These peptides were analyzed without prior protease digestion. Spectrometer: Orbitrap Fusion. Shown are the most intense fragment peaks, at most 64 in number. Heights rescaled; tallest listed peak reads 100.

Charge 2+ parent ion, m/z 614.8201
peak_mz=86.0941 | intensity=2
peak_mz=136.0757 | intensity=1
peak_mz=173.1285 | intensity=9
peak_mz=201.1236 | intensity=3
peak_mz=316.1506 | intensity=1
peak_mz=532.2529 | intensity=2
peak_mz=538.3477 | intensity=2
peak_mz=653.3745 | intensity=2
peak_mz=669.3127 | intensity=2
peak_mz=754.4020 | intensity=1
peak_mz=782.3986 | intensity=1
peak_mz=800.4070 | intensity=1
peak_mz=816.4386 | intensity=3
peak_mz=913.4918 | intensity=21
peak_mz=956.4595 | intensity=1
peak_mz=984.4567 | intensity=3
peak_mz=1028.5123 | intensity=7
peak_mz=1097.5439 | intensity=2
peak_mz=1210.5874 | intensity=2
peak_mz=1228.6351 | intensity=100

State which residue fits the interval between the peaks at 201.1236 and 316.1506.
With a residue mass of 115.0269, aspartate (D) matches the gap of 115.0270.

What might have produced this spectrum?
SLDPYDRHLL, probability 0.99

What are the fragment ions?
y4+ at 538.3477 | y5+ at 653.3745 | y6+ at 816.4386 | y7+ at 913.4918 | y8+ at 1028.5123 | b2+ at 201.1236 | b3+ at 316.1506 | b8+ at 984.4567 | b9+ at 1097.5439 | a2+ at 173.1285 | a8+ at 956.4595 | p+ at 1228.6351 | int PYDR at 532.2529 | int PYDRH at 669.3127 | int PYDRHL at 782.3986 | imm Y at 136.0757

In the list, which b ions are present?
b2, b3, b8 and b9.

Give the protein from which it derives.
RNA-binding protein 4 (RBM4, Q9BWF3), residues 268 to 277.